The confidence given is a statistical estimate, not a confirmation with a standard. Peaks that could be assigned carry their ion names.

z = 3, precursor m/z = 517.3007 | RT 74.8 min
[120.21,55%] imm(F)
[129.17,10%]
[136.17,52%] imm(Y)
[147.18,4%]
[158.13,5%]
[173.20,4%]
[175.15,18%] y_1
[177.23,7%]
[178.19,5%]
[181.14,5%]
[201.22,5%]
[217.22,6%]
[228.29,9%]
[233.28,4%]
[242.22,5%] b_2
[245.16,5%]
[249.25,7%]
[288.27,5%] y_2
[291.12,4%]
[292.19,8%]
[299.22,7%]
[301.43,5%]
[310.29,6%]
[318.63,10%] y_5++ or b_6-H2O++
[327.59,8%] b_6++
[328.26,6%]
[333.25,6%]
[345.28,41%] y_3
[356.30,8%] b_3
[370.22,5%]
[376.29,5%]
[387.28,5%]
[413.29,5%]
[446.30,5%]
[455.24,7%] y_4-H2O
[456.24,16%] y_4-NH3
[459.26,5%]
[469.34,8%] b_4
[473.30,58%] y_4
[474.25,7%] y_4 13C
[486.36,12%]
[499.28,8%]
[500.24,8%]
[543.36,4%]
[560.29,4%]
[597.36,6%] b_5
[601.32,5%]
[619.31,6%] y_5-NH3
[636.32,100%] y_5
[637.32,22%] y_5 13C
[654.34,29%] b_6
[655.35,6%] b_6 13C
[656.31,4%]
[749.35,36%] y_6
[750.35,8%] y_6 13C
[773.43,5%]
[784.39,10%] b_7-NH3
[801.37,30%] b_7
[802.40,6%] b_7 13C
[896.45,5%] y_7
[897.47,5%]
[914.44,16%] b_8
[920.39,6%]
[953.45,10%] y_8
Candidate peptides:
#1 KLNLQGFLYQGLR 0.99
Chemical formula: C72H116N20O18; Theoretical neutral mass: 1548.8776 Da; Mass error: +1.7 ppm; Explained intensity: 74%; Bonds covered: 11 of 12; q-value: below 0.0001; Protein: Uncharacterized protein (SPN3US_0112, G5DEK5); Residues: 30-42; Measured neutral mass: 1548.880 Da

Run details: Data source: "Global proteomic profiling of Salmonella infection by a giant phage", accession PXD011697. Species of origin: Salmonella phage SPN3US. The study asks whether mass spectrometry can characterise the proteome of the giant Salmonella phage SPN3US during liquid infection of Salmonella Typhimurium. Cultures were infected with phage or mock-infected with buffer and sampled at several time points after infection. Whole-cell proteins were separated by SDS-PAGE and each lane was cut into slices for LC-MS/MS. Sample conditions: material: cells; medium: M9CA medium with glucose. Protein cleavage by trypsin. Measurements were performed with Orbitrap Fusion Lumos as the instrument. Fragment m/z values are accurate only to about 0.5.